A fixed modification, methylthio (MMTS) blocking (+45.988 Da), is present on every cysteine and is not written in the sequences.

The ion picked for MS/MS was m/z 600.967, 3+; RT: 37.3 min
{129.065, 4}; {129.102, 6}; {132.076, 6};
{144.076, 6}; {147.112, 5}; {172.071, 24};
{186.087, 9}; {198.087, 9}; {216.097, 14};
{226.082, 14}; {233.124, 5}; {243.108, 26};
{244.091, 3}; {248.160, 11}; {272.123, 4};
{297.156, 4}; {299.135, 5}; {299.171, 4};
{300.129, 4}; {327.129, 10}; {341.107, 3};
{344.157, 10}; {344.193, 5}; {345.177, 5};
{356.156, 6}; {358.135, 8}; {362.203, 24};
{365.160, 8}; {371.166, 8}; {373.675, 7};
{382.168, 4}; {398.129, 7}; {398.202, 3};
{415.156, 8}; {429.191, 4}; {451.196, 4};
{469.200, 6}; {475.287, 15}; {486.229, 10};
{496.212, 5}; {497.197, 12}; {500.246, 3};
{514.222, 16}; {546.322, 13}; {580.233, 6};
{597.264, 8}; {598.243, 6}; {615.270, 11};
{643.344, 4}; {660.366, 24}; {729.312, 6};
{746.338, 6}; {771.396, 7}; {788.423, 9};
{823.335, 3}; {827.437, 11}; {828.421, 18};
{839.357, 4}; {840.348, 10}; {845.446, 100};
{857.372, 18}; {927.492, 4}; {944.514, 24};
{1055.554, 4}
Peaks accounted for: 147.112 (y1 +K) | 248.160 (y2 +T) | 362.203 (y3 +N) | 475.287 (y4 +L) | 546.322 (y5 +A) | 660.366 (y6 +N) | 788.423 (y7 +Q) | 845.446 (y8 +G) | 944.514 (y9 +V) | 172.071 (b2 +NG) | 243.108 (b3 +A) | 358.135 (b4 +D) | 415.156 (b5 +G) | 514.222 (b6 +V) | 615.270 (b7 +T) | 729.312 (b8 +N) | 857.372 (b9 +Q) | 129.102 (y1-H2O) | 344.193 (y3-H2O) | 345.177 (y3-NH3) | 643.344 (y6-NH3) | 771.396 (y7-NH3) | 827.437 (y8-H2O) | 828.421 (y8-NH3) | 927.492 (y9-NH3) | 1055.554 (y10-NH3) | 226.082 (b3-NH3) | 341.107 (b4-NH3) | 398.129 (b5-NH3) | 496.212 (b6-H2O) | 497.197 (b6-NH3) | 597.264 (b7-H2O) | 598.243 (b7-NH3) | 839.357 (b9-H2O) | 840.348 (b9-NH3) | 144.076 (a2) | 486.229 (a6) | 129.065 (int GA) | 186.087 (int GQ) | 198.087 (int TN-H2O) | 216.097 (int TN) | 244.091 (int GAD) | 272.123 (int DGV) | 299.171 (int NAL) | 300.129 (int GQN) | 344.157 (int TNQ) | 371.166 (int GQNA)
Possible peptides:
1) NGADGVTNQVGQNALNTK | 99%
Modified residues: none | Calculated monoisotopic mass: 1799.8762 Da | Explained intensity: 86% | Backbone bonds with an ion: 16 of 17

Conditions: For digestion, trypsin was used. Spectra were acquired by HCD fragmentation.